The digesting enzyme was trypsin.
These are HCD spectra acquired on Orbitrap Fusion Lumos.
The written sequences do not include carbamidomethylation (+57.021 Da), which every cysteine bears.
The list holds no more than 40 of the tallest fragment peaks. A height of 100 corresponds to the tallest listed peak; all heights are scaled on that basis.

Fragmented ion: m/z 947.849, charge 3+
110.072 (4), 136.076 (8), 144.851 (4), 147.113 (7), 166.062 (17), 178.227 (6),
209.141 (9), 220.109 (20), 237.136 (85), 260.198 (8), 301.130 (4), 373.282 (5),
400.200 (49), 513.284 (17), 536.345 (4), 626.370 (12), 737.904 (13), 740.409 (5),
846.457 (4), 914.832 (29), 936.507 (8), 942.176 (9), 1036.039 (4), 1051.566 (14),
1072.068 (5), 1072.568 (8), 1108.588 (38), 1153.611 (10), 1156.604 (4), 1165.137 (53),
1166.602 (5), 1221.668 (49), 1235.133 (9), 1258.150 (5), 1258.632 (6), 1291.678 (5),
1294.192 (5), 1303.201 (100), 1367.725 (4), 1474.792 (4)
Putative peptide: VHYILNGQILTDERELTFYYLIK - 0.99
Molecular formula: C134H205N31O37
Monoisotopic mass: 2840.5113 Da
Cleavages seen: 11 of 22
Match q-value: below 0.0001
Measured neutral mass: 2840.525 Da
Fragment annotation: 110.07 (imm. H), 136.08 (imm. Y), 147.11 (y1), 209.14 (a2), 237.14 (b2), 260.20 (y2), 301.13 (internal HY), 373.28 (y3), 400.20 (b3), 513.28 (b4), 536.35 (y4), 626.37 (b5), 737.90 (y11²⁺), 740.41 (b6), 942.18 (precursor-NH3³⁺), 1051.57 (y17²⁺), 1072.07 (b18²⁺), 1072.57 (b18²⁺ isotope), 1108.59 (y18²⁺), 1165.14 (y19²⁺), 1221.67 (y20²⁺), 1235.13 (b20²⁺), 1291.68 (b21²⁺), 1294.19 (y21-H2O²⁺), 1303.20 (y21²⁺), 1367.73 (b12), 1474.79 (y11)